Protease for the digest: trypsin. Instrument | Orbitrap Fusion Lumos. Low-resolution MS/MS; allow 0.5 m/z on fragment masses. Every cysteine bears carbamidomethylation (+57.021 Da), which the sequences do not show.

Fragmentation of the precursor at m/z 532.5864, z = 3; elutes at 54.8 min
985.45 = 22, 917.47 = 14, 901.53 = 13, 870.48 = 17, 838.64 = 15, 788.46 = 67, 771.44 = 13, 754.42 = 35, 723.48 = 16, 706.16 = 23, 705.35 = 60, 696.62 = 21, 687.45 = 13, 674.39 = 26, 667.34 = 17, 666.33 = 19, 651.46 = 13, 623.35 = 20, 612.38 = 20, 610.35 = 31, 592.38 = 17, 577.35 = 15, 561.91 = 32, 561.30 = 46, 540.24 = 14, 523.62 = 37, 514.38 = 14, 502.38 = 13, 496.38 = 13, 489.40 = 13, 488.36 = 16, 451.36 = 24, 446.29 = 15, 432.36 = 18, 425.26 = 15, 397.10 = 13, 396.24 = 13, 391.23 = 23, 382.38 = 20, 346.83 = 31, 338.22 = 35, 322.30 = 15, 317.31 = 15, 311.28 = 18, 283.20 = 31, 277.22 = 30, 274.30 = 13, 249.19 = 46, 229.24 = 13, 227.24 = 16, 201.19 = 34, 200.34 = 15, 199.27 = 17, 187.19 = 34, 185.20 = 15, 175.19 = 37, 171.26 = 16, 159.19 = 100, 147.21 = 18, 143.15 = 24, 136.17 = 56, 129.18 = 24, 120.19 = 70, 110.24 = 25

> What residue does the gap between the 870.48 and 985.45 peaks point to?
The residue mass of aspartate (D) is 115.03, which matches the gap of 114.97.

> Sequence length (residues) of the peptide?
Residues: 14.

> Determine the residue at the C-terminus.
Arginine, written R.

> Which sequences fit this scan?
SVDATHDFLSNAYR [very strong, 99%]

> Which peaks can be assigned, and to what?
a2 159.19; imm(F) 120.19; y12^2 705.35; imm(Y) 136.17; y1 175.19; y2 338.22; b2 187.19; y9^2 561.91; y5 610.35; imm(H) 110.24; y3-H2O 391.23; y8 985.45; y10^2 612.38; y7 870.48; y5-H2O 592.38; y6 723.48; a5 446.29

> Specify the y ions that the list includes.
y1, y2, y5, y6, y7, y8, y9, y10 and y12.

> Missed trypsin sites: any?
No missed cleavages.

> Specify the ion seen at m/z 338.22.
Peak at m/z 338.22, assigned y2: the last 2 residues (YR), charge 1+.

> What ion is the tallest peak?
The ion at m/z 159.19 is a2, corresponding to the first 2 residues (SV), charge 1+, minus CO.